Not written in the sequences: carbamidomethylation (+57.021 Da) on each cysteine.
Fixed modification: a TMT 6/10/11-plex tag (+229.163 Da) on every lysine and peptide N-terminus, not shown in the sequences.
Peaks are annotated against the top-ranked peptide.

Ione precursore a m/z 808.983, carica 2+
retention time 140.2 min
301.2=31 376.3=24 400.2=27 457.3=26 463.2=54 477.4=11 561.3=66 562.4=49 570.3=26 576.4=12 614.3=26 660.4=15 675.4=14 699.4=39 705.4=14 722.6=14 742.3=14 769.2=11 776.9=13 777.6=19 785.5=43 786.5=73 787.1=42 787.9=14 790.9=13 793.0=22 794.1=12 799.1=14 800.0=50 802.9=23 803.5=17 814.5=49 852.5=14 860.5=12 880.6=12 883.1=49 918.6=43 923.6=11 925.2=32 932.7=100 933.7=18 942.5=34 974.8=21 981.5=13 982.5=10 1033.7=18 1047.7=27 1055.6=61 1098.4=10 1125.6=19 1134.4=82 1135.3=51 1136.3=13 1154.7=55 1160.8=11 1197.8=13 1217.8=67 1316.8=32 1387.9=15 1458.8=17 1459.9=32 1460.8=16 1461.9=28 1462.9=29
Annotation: 376.3 [y1+ +K] | 463.2 [y2+ +S] | 675.4 [y4+ +IV] | 803.5 [y5+ +Q] | 918.6 [y6+ +D] | 1047.7 [y7+ +E] | 1160.8 [y8+ +L] | 1217.8 [y9+ +G] | 1316.8 [y10+ +V] | 301.2 [b1+ +A] | 400.2 [b2+ +V] | 457.3 [b3+ +G] | 570.3 [b4+ +L] | 699.4 [b5+ +E] | 814.5 [b6+ +D] | 942.5 [b7+ +Q] | 1055.6 [b8+ +I] | 1154.7 [b9+ +V] | 786.5 [y5-NH3+ or a6+] | 800.0 [precursor-H2O++]
Possible identities: {"AVGLEDQIVSK": "99%"}
PTMs: only the fixed ones | Chemical formula: C66[13C]8H127N15[15N]2O22 | Intensity explained: 41% | Bond coverage: 10 of 10 | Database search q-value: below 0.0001 | Protein: Kynurenine 3-monooxygenase (Kmo, O88867)

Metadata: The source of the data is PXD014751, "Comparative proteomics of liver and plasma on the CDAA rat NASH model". Material from Rattus norvegicus was analysed. Sample details: strain: Han Wistar (RjHan:WI); time: 12 weeks on diet; diet: CDAA and CSAA animals mixed in one TMT plex. Digestion of the proteins employed trypsin. Precursors were fragmented using CID; instrument: Orbitrap Fusion Lumos. Expect fragment mass errors of up to 0.5 m/z.